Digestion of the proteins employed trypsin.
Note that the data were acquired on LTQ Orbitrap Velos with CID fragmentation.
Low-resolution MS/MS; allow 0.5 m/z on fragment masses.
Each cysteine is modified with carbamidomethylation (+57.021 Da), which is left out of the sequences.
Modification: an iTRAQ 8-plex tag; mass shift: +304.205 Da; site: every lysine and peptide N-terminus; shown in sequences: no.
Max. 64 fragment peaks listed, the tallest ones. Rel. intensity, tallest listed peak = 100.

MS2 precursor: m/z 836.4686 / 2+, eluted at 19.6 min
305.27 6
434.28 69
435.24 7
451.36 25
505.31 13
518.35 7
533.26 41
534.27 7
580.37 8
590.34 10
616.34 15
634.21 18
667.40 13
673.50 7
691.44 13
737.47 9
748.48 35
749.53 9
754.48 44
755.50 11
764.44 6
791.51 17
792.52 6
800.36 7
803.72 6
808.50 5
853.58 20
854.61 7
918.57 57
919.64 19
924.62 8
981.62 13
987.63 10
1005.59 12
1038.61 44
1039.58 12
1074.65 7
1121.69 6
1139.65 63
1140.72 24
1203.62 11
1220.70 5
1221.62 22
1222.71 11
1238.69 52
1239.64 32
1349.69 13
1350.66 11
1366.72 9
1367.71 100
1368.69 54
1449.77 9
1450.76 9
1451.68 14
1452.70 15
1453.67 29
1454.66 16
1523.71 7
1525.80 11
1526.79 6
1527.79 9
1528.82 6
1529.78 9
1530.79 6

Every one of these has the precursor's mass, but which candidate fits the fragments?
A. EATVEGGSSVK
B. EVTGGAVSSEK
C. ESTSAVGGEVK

B = EVTGGAVSSEK. The b and y ion matches total 6 for A, 18 for B and 4 for C.

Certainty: secure, 99%
Matched peaks: b1 (434.28), b1 M+1 (435.24), y1 (451.36), a2 (505.31), b2 (533.26), b2 M+1 (534.27), y2 (580.37), b3-H2O (616.34), y3 (667.40), b4-H2O (673.50), b4 (691.44), y4-NH3 (737.47), b5 (748.48), b5 M+1 (749.53), y4 (754.48), y4 M+1 (755.50), a6 (791.51), y5 (853.58), y5 M+1 (854.61), b7 (918.57), b7 M+1 (919.64), y6 (924.62), y7 (981.62), b8-H2O (987.63), b8 (1005.59), y8 (1038.61), y8 M+1 (1039.58), b9-H2O (1074.65), y9-H2O (1121.69), y9 (1139.65), y9 M+1 (1140.72), b10-H2O (1203.62), y10-H2O (1220.70), b10 (1221.62), b10 M+1 (1222.71), y10 (1238.69), y10 M+1 (1239.64)